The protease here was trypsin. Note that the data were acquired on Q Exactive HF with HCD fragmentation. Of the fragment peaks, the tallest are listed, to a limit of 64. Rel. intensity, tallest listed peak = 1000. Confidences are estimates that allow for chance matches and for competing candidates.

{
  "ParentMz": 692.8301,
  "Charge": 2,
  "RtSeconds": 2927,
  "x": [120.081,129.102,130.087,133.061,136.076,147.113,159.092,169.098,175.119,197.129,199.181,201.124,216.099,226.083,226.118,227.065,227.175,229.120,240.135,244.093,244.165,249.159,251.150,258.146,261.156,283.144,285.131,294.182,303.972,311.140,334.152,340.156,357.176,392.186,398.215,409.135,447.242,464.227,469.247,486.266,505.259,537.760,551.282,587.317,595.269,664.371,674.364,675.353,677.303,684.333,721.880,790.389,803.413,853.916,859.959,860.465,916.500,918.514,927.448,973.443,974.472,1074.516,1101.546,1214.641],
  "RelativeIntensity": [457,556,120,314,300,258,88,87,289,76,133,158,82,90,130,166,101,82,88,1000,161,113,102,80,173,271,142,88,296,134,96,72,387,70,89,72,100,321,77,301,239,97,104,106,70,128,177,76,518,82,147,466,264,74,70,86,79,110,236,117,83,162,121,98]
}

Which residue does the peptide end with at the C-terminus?
Arginine, written R.

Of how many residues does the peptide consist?
Its length is 11 residues.

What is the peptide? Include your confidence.
FYFHLGDAMQR
Est. probability: 99%

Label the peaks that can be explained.
175.119 y1+ | 505.259 y4+ | 677.303 y6+ | 790.389 y7+ | 927.448 y8+ | 464.227 y8++ | 1074.516 y9+ | 537.760 y9++ | 311.140 b2+ | 595.269 b4+ | 283.144 a2+ | 244.093 internal GDA | 357.176 internal LGDA | 120.081 imm F | 136.076 imm Y

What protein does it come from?
Aspartyl/asparaginyl beta-hydroxylase (ASPH, Q12797), residues 527 to 537.